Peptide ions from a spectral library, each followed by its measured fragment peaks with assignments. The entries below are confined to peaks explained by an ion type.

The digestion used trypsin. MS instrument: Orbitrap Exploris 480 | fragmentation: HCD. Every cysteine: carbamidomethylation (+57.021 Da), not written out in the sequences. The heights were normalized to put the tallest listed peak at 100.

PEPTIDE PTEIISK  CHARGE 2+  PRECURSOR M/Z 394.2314
102.055/9 immonium E
129.102/100 y1-H2O
130.087/32 y1-NH3
147.113/67 y1
171.113/28 a2
199.107/22 b2
234.144/37 y2
328.147/13 b3
347.230/17 y3
441.237/20 b4
460.312/15 y4
589.355/27 y5
690.403/77 y6
Confidence in the match: almost certain

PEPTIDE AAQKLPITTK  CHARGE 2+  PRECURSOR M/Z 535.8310
101.071/100 immonium Q
115.087/23 a2
129.102/51 y1-H2O
130.086/22 y1-NH3
143.082/25 b2
147.113/48 y1
248.160/20 y2
271.141/20 b3
349.208/18 y3
455.790/28 y8-H2O^2
456.284/34 y8-NH3^2
464.795/13 y8^2
500.315/22 y9^2
512.320/23 b5
527.323/16 precursor-NH3^2
559.345/62 y5
672.428/45 y6
800.526/42 y7
928.577/11 y8
Confidence in the match: almost certain

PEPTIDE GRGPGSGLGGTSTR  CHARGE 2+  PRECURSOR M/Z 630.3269
175.119/65 y1
197.103/36 b2-NH3
214.130/57 b2
271.150/13 b3
495.252/29 y11^2
514.761/14 y12-H2O^2
521.264/14 y5
523.765/45 y12^2
543.270/14 b13^2
578.290/24 y6
621.321/93 precursor-H2O^2
621.818/100 precursor-NH3^2
748.397/24 y8
897.453/18 b11
984.482/22 b12
989.496/27 y11
1046.524/86 y12
1057.532/16 a13
1085.534/25 b13
Confidence in the match: almost certain